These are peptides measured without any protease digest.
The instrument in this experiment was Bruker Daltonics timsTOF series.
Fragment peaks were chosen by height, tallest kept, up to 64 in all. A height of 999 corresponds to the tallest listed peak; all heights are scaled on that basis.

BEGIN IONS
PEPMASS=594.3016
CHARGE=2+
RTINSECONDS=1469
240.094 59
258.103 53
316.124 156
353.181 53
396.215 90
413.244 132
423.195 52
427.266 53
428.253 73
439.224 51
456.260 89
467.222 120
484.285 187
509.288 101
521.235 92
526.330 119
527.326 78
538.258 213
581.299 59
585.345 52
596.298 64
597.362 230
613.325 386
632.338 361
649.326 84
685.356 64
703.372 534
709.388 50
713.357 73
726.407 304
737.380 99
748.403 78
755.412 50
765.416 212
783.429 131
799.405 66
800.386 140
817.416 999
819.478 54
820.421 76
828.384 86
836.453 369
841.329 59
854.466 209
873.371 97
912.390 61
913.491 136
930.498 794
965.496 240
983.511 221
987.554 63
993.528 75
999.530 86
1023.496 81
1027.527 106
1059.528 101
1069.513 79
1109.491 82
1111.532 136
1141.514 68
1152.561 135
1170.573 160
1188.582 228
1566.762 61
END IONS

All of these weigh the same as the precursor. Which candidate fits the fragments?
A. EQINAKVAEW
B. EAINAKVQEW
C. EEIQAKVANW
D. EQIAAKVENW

Candidate A, EQINAKVAEW. Matched b and y fragment ions: 8 for A, 4 for B, 1 for C and 4 for D.

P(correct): 99%
Labelled peaks:
* 817.42 = y7
* 930.50 = y8
* 703.37 = y6
* 836.45 = b8-H2O
* 632.34 = y5
* 965.50 = b9-H2O
* 983.51 = b9
* 538.26 = b5-H2O
* 765.42 = b7-H2O
* 854.47 = b8
* 316.12 = y2-H2O
* 800.39 = y7-NH3
* 413.24 = int. NAKV
* 783.43 = b7
* 467.22 = b4-H2O
* 428.25 = int. KVAE
* 799.41 = y7-H2O
* 685.36 = y6-H2O
* 240.09 = b2-H2O
* 353.18 = b3-H2O
* 258.10 = b2
* 427.27 = int. INAK